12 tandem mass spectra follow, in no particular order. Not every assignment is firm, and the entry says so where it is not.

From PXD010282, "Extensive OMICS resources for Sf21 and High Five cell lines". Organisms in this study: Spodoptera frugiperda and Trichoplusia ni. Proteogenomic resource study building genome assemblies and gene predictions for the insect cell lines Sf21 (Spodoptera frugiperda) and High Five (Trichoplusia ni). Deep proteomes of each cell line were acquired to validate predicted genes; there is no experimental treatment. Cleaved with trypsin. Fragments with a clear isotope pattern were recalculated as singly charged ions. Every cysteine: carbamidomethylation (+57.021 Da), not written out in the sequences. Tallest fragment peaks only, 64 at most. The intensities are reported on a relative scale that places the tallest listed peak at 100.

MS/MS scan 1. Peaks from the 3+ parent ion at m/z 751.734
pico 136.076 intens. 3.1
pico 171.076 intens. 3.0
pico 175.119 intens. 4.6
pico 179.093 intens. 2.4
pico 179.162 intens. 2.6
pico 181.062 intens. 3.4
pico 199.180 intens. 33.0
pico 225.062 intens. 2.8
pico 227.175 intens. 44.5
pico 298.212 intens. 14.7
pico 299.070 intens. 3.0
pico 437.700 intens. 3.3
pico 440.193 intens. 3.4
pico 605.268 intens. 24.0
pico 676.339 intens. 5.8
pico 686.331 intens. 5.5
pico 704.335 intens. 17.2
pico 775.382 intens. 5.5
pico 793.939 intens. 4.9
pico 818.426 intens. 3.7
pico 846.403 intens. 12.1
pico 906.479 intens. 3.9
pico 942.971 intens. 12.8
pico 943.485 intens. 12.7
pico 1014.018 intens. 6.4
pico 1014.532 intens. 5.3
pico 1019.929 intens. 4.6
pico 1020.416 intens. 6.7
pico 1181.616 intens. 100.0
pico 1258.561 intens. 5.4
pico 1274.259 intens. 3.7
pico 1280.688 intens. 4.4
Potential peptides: {"LLAAPDSPAHVPAGPDVQQLEK": "60%"}
Measured neutral mass: 2252.180 Da
What each peak is: 1181.616 (y(11)), 1280.688 (y(12)), 942.971 (y(18)^2), 1014.018 (y(20)^2), 227.175 (b(2)), 298.212 (b(3)), 199.180 (a(2)), 605.268 (internal-PDSPAH)

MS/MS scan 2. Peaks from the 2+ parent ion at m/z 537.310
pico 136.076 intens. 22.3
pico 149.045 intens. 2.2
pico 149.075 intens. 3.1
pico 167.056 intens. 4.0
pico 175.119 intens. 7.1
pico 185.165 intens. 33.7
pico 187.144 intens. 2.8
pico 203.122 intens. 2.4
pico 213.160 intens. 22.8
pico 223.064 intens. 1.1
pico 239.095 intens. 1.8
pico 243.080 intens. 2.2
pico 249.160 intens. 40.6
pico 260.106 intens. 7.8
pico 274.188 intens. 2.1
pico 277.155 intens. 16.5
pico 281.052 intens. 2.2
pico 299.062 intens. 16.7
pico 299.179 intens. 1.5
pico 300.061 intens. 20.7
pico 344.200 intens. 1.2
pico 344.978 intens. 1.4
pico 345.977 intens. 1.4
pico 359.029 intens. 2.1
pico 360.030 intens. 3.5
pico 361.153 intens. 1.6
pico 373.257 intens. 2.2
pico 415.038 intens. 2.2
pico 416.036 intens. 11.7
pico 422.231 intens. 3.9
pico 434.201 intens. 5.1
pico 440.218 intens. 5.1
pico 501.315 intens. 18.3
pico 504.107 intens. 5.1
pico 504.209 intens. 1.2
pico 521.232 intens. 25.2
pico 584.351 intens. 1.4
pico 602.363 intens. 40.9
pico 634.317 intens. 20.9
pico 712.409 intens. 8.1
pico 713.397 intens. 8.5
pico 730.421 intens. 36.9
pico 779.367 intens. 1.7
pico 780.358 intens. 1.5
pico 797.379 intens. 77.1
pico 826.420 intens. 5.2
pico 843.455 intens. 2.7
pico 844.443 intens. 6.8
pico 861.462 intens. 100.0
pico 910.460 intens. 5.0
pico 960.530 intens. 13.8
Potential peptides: {"IVMQTGAVVR": "99%"}
Measured neutral mass: 1072.605 Da
What each peak is: 175.119 (y(1)), 274.188 (y(2)), 373.257 (y(3)), 501.315 (y(5)), 602.363 (y(6)), 730.421 (y(7)), 861.462 (y(8)), 960.530 (y(9)), 213.160 (b(2)), 344.200 (b(3)), 584.351 (y(6)-H2O), 712.409 (y(7)-H2O), 713.397 (y(7)-NH3), 843.455 (y(8)-H2O), 844.443 (y(8)-NH3), 422.231 (y(8)-H2O^2), 185.165 (a(2)), 260.106 (internal-MQ), 361.153 (internal-MQT)

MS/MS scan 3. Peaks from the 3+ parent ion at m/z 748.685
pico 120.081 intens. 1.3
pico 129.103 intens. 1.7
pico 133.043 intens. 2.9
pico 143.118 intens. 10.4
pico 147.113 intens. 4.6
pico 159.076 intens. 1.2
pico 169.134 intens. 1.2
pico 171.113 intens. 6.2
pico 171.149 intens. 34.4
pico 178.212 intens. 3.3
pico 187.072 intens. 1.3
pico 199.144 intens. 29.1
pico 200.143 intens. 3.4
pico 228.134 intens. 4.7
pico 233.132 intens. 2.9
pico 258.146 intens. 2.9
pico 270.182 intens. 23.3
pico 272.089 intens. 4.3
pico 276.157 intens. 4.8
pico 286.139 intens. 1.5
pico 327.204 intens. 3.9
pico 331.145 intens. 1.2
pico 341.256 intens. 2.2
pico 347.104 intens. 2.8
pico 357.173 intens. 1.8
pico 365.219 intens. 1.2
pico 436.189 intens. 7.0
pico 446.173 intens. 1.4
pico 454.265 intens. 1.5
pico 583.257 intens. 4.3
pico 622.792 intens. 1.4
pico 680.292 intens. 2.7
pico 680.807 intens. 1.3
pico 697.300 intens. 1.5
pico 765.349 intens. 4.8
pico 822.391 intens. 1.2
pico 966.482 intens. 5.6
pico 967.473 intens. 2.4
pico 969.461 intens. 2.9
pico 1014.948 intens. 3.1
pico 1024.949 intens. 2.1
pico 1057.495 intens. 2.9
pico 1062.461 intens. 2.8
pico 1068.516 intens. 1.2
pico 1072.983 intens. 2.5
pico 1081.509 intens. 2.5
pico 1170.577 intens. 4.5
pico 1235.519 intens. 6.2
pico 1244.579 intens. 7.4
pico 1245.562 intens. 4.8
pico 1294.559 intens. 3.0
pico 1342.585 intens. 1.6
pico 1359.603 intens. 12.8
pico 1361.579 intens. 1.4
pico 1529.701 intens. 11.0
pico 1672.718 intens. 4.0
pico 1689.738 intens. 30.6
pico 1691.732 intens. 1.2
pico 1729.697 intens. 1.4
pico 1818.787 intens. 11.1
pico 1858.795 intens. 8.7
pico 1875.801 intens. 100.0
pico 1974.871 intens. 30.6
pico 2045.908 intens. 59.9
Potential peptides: {"VVAVGECGLDYDRLNFCEK": "99%"}
Protein's organism: Trichoplusia ni
Measured neutral mass: 2243.033 Da
What each peak is: 147.113 (y(1)), 276.157 (y(2)), 436.189 (y(3)), 583.257 (y(4)), 697.300 (y(5)), 966.482 (y(7)), 1081.509 (y(8)), 1244.579 (y(9)), 622.792 (y(9)^2), 1359.603 (y(10)), 1529.701 (y(12)), 765.349 (y(12)^2), 1689.738 (y(13)), 1818.787 (y(14)), 1875.801 (y(15)), 1974.871 (y(16)), 2045.908 (y(17)), 1072.983 (y(18)^2), 199.144 (b(2)), 270.182 (b(3)), 129.103 (y(1)-H2O), 258.146 (y(2)-H2O), 1342.585 (y(10)-NH3), 1672.718 (y(13)-NH3), 1858.795 (y(15)-NH3), 1014.948 (y(17)-NH3^2), 822.391 (b(15)-H2O^2), 171.149 (a(2)), 143.118 (internal-VA-CO), 159.076 (internal-GE-CO), 171.113 (internal-VA), 187.072 (internal-GE), 228.134 (internal-LN), 286.139 (internal-VGE), 327.204 (internal-VAVG), 331.145 (internal-CGL), 347.104 (internal-GEC), 446.173 (internal-VGEC), 120.081 (imm. F), 133.043 (imm. C(cam))

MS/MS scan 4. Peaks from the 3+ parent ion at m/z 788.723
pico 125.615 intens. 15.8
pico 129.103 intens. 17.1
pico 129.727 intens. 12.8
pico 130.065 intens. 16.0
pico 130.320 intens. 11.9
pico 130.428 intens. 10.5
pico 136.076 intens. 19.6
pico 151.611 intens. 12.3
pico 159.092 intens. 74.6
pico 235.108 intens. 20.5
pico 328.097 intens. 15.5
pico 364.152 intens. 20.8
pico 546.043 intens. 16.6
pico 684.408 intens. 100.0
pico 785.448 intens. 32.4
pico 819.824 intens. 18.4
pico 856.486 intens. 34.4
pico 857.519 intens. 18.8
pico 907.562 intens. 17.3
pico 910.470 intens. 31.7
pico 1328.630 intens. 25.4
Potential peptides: {"YAEVMGIQVDESWATPAQQLK": "90%"}
Protein's organism: Trichoplusia ni
Measured neutral mass: 2363.147 Da
What each peak is: 684.408 (y(6)), 785.448 (y(7)), 856.486 (y(8)), 235.108 (b(2)), 364.152 (b(3)), 129.103 (y(1)-H2O), 136.076 (imm. Y), 159.092 (imm. W)

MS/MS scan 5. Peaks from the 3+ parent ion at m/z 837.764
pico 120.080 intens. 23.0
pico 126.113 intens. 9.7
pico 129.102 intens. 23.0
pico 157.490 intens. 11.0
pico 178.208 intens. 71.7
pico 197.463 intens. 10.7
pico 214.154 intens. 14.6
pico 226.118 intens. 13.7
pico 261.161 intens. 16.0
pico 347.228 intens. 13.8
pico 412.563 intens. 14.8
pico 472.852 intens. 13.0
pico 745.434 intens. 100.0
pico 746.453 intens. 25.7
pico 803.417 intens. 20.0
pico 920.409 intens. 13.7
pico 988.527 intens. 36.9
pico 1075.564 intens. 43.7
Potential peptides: {"IFDKPMALTSANFSNEPSTLSIK": "90%"}
Protein's organism: Trichoplusia ni
Measured neutral mass: 2510.270 Da
What each peak is: 347.228 (y(3)), 745.434 (y(7)), 988.527 (y(9)), 1075.564 (y(10)), 261.161 (b(2)), 803.417 (b(7)), 129.102 (y(1)-H2O), 120.080 (imm. F)

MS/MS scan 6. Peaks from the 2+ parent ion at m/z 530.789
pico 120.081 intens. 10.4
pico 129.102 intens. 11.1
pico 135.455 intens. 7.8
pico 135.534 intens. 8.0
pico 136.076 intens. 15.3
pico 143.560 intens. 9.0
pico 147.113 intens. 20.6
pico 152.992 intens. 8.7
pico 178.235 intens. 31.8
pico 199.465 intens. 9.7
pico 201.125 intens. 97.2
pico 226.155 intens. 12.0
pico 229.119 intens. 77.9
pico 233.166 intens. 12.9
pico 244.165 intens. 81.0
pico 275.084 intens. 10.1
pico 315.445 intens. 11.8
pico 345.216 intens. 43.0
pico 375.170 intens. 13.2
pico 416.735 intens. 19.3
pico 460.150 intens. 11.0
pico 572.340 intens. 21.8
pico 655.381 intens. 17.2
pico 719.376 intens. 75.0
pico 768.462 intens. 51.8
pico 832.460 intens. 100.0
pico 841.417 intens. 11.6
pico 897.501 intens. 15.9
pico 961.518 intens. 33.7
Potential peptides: {"VEIM(ox)NITPK": "99%"}
Protein's organism: Trichoplusia ni
Measured neutral mass: 1059.563 Da
What each peak is: 147.113 (y(1)), 244.165 (y(2)), 345.216 (y(3)), 572.340 (y(5)), 719.376 (y(6)), 832.460 (y(7)), 416.735 (y(7)^2), 229.119 (b(2)), 129.102 (y(1)-H2O), 226.155 (y(2)-H2O), 655.381 (y(6)-CH4SO), 768.462 (y(7)-CH4SO), 897.501 (y(8)-CH4SO), 201.125 (a(2)), 375.170 (internal-IM(ox)N)

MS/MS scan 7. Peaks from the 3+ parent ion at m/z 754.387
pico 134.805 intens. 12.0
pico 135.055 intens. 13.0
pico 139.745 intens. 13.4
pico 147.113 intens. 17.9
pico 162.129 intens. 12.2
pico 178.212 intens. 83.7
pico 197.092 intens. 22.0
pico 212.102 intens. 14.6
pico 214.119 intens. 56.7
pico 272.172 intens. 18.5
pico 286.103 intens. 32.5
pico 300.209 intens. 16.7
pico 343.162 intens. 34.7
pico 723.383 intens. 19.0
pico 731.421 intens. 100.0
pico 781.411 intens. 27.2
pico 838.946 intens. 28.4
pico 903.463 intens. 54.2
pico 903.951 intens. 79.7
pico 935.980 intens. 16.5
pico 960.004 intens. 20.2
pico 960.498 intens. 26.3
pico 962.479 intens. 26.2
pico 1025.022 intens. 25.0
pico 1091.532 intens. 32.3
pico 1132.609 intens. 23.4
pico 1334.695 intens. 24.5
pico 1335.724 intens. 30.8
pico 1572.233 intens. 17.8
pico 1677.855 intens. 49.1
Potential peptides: {"VNELEDVQTTGSKEPALFQR": "90%"}
Protein's organism: Trichoplusia ni
Measured neutral mass: 2260.139 Da
What each peak is: 731.421 (y(6)), 1132.609 (y(10)), 1334.695 (y(12)), 781.411 (y(14)^2), 838.946 (y(15)^2), 903.463 (y(16)^2), 960.004 (y(17)^2), 214.119 (b(2)), 343.162 (b(3)), 723.383 (y(13)-NH3^2), 197.092 (b(2)-NH3), 960.498 (y(17)^2+i)

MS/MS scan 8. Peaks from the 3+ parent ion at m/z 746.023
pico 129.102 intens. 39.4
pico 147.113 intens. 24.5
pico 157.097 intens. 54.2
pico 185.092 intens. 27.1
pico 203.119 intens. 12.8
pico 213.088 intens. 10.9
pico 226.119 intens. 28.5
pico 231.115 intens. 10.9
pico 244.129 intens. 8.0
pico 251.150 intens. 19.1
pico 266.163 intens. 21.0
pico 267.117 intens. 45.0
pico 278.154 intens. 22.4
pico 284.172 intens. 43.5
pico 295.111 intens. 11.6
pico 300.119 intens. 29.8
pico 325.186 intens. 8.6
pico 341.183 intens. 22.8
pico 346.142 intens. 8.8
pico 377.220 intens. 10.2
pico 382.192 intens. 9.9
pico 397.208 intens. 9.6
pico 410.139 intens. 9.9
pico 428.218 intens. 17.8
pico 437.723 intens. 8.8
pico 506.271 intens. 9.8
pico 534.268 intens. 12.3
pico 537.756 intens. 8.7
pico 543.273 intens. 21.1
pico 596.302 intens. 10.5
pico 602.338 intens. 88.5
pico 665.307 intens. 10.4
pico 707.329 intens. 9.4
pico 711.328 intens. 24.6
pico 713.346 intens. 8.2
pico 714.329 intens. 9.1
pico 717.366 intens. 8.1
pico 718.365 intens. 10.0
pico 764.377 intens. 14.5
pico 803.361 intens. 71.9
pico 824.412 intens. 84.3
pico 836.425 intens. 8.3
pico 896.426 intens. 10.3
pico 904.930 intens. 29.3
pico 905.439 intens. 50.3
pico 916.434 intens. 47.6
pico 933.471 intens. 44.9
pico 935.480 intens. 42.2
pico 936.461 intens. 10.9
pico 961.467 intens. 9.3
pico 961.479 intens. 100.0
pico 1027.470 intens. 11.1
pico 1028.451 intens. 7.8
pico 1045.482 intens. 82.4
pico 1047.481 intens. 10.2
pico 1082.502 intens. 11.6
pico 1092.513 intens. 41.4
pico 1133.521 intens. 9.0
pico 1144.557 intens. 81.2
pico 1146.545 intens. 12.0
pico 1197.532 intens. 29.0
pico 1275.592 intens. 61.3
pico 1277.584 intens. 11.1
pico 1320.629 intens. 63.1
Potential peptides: {"SPDKPADLHMVEIMEMQHK": "99%"}
Protein's organism: Trichoplusia ni
Measured neutral mass: 2235.047 Da
What each peak is: 147.113 (y(1)), 284.172 (y(2)), 543.273 (y(4)), 803.361 (y(6)), 916.434 (y(7)), 1045.482 (y(8)), 1144.557 (y(9)), 1275.592 (y(10)), 904.930 (y(15)^2), 185.092 (b(2)), 300.119 (b(3)), 428.218 (b(4)), 596.302 (b(6)), 711.328 (b(7)), 824.412 (b(8)), 961.479 (b(9)), 1092.513 (b(10)), 1320.629 (b(12)), 717.366 (b(13)^2), 129.102 (y(1)-H2O), 266.163 (y(2)-H2O), 1027.470 (y(8)-H2O), 1028.451 (y(8)-NH3), 896.426 (y(15)-NH3^2), 537.756 (b(10)-H2O^2), 157.097 (a(2)), 213.088 (internal-PD), 231.115 (internal-MV), 244.129 (internal-DK), 251.150 (internal-LH), 341.183 (internal-PDK), 382.192 (internal-LHM), 397.208 (internal-PADL), 534.268 (internal-PADLH), 665.307 (internal-PADLHM), 905.439 (y(15)^2+i)

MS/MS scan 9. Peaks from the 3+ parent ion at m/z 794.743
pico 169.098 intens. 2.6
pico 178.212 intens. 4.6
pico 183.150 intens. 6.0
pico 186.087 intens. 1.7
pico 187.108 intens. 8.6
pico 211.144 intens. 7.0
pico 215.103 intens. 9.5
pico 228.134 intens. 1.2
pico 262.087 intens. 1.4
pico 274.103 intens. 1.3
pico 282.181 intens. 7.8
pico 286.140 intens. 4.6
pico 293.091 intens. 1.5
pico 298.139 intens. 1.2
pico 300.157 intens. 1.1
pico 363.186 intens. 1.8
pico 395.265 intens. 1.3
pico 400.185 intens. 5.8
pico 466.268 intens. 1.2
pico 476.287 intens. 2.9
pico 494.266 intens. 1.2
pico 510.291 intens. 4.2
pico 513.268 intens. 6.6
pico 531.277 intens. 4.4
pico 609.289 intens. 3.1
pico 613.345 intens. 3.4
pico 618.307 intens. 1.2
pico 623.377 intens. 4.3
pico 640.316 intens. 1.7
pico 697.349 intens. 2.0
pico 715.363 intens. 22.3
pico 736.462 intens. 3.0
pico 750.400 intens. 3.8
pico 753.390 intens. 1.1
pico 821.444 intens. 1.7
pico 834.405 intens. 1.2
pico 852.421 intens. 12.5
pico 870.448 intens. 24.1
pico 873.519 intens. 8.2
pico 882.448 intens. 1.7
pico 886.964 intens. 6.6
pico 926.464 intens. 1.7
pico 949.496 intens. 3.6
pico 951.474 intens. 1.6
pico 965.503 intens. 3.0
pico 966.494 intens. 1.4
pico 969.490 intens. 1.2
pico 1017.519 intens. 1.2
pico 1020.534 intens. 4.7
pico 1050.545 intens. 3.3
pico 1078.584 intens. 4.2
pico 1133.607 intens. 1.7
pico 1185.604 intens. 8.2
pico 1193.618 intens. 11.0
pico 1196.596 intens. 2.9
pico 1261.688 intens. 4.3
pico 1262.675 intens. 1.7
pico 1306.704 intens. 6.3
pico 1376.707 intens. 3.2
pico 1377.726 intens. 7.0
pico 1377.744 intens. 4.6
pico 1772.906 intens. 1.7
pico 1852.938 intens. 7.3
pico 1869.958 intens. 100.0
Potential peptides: {"DVANLPPEAVDQLAQAHHTLSR": "99%"}
Protein's organism: Trichoplusia ni
Measured neutral mass: 2381.207 Da
What each peak is: 476.287 (y(4)), 613.345 (y(5)), 750.400 (y(6)), 821.444 (y(7)), 949.496 (y(8)), 1020.534 (y(9)), 1133.607 (y(10)), 1261.688 (y(11)), 1376.707 (y(12)), 1772.906 (y(16)), 886.964 (y(16)^2), 1869.958 (y(17)), 215.103 (b(2)), 286.140 (b(3)), 400.185 (b(4)), 513.268 (b(5)), 1852.938 (y(17)-NH3), 926.464 (y(17)-H2O^2), 187.108 (a(2)), 183.150 (internal-LP-CO), 186.087 (internal-AN), 211.144 (internal-LP), 228.134 (internal-NL), 298.139 (internal-PEA), 300.157 (internal-EAV), 494.266 (internal-PPEAV), 609.289 (internal-PPEAVD)

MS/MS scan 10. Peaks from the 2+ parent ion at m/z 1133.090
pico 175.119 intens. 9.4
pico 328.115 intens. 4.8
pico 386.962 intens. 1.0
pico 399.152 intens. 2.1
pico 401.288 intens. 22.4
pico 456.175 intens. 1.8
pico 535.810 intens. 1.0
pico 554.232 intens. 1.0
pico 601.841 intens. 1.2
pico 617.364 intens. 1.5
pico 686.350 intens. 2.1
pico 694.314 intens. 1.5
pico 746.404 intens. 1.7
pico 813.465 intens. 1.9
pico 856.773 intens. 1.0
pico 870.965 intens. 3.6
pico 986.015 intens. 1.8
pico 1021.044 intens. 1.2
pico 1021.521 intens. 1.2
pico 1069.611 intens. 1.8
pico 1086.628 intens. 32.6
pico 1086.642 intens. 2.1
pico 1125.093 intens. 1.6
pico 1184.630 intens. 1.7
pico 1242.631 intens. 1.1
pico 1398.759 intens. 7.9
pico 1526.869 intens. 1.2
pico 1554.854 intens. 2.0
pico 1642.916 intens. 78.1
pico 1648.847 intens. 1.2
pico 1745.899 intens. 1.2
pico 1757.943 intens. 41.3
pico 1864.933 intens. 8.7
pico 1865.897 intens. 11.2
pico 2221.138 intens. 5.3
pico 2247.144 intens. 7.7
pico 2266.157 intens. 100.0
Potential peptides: {"(pyro)-QIAPDDAGVTLDALRETDLLR": "90%"}
Protein's organism: Trichoplusia ni
Measured neutral mass: 2264.165 Da
What each peak is: 175.119 (y(1)), 401.288 (y(3)), 617.364 (y(5)), 746.404 (y(6)), 1086.628 (y(9)), 1642.916 (y(15)), 1757.943 (y(16)), 1069.611 (y(9)-NH3), 1184.630 (y(10)-NH3), 1398.759 (y(12)-NH3), 1554.854 (y(14)-NH3), 870.965 (y(16)-NH3^2), 328.115 (internal-PDD), 399.152 (internal-APDD), 456.175 (internal-PDDAG)

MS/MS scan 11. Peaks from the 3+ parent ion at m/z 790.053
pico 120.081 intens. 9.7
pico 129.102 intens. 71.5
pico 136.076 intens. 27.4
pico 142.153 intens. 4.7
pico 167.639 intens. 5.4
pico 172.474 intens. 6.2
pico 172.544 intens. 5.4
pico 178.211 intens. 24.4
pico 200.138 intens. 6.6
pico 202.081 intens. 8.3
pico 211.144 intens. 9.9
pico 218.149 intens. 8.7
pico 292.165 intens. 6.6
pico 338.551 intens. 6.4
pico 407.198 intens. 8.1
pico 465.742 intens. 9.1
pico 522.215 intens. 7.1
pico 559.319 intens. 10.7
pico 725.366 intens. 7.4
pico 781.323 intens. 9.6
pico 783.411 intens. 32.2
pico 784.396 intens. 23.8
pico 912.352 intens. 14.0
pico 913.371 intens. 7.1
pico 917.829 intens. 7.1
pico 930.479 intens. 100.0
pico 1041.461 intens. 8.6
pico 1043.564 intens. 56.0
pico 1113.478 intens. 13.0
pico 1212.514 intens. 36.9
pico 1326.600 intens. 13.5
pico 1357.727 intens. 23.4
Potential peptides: {"YKDDMQMVSNIIFSHNQVAK": "99%"}
Protein's organism: Trichoplusia ni
Measured neutral mass: 2367.137 Da
What each peak is: 218.149 (y(2)), 559.319 (y(5)), 783.411 (y(7)), 930.479 (y(8)), 465.742 (y(8)^2), 1043.564 (y(9)), 1357.727 (y(12)), 292.165 (b(2)), 407.198 (b(3)), 522.215 (b(4)), 781.323 (b(6)), 912.352 (b(7)), 1212.514 (b(10)), 129.102 (y(1)-H2O), 200.138 (y(2)-H2O), 202.081 (internal-SN), 120.081 (imm. F), 136.076 (imm. Y)

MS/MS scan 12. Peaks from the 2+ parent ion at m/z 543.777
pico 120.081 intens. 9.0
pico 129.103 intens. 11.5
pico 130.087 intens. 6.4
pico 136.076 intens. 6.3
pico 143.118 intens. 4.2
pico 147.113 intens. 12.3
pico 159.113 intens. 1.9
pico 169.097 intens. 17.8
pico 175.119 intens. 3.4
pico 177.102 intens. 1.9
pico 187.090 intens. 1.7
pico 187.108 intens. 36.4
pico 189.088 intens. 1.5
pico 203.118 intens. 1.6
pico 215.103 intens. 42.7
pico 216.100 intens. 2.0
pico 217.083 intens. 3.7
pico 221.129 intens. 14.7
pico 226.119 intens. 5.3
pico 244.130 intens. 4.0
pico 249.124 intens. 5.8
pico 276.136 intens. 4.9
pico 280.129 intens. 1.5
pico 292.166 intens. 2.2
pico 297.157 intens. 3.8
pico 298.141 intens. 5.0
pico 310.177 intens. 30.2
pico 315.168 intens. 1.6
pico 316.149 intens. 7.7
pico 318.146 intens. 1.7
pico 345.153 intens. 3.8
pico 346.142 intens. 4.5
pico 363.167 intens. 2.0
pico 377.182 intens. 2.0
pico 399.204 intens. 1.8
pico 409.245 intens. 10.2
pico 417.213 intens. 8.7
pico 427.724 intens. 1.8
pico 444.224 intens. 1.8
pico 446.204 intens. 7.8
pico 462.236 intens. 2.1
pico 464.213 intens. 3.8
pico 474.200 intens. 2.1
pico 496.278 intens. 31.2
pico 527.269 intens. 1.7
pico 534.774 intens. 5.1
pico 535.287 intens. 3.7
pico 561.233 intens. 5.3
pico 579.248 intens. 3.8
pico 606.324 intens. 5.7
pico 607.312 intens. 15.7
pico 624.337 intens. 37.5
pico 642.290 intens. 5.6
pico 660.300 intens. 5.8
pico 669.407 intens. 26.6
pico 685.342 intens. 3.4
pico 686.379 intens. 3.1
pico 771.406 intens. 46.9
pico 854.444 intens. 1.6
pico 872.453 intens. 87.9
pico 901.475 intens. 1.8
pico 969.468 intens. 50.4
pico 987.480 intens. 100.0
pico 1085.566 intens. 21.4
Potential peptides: {"VDTFQSVYK": "99%"}
Protein's organism: Spodoptera frugiperda
Measured neutral mass: 1085.539 Da
What each peak is: 147.113 (y(1)), 310.177 (y(2)), 409.245 (y(3)), 496.278 (y(4)), 624.337 (y(5)), 771.406 (y(6)), 872.453 (y(7)), 987.480 (y(8)), 215.103 (b(2)), 316.149 (b(3)), 129.103 (y(1)-H2O), 130.087 (y(1)-NH3), 292.166 (y(2)-H2O), 606.324 (y(5)-H2O), 607.312 (y(5)-NH3), 854.444 (y(7)-H2O), 427.724 (y(7)-H2O^2), 969.468 (y(8)-H2O), 298.141 (b(3)-H2O), 660.300 (b(6)-H2O), 187.108 (a(2)), 534.774 (precursor-H2O^2), 189.088 (internal-DT-CO), 216.100 (internal-QS), 217.083 (internal-DT), 221.129 (internal-TF-CO), 249.124 (internal-TF), 276.136 (internal-FQ), 297.157 (internal-QSV-H2O), 315.168 (internal-QSV), 345.153 (internal-FQS-H2O), 363.167 (internal-FQS), 377.182 (internal-TFQ), 462.236 (internal-FQSV), 464.213 (internal-TFQS), 120.081 (imm. F), 136.076 (imm. Y)